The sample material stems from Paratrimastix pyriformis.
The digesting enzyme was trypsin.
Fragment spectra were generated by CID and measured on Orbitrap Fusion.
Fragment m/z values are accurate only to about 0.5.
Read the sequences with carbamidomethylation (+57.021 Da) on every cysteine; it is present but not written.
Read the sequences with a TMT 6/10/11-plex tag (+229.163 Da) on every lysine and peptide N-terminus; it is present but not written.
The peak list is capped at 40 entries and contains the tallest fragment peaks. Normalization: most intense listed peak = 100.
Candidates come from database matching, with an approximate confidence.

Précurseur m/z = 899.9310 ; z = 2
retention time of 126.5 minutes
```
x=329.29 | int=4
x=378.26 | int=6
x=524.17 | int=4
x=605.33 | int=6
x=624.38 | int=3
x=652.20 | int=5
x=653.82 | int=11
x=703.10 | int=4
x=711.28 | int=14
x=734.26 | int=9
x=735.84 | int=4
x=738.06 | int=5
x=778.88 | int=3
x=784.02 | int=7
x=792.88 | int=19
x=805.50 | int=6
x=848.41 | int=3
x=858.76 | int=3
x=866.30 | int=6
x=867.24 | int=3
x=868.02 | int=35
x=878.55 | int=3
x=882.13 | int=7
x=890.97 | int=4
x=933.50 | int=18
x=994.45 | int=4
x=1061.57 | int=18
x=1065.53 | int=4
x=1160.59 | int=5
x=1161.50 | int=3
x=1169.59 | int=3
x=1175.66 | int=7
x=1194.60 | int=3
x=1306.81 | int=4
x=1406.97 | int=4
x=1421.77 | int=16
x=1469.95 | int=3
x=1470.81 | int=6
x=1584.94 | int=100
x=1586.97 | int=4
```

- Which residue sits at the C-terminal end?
  V = valine.

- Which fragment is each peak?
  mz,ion
378.26,y3
605.33,b3
624.38,y5
734.26,b4
805.50,b5
848.41,y8-H2O
866.30,y8
867.24,y8 13C
890.97,p-H2O^2
933.50,b6
994.45,y9
1061.57,b8
1065.53,y10
1175.66,b9
1194.60,y11
1306.81,b10
1421.77,b11
1584.94,b12

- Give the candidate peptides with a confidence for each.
  EFVEAQGANMDYPV
Match confidence: secure

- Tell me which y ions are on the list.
  y3, y5, y8, y9, y10 and y11.

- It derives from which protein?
  Thiol-disulfide oxidoreductase ResA (PAPYR_6216, A0ABQ8UIR7), residues 192 to 205.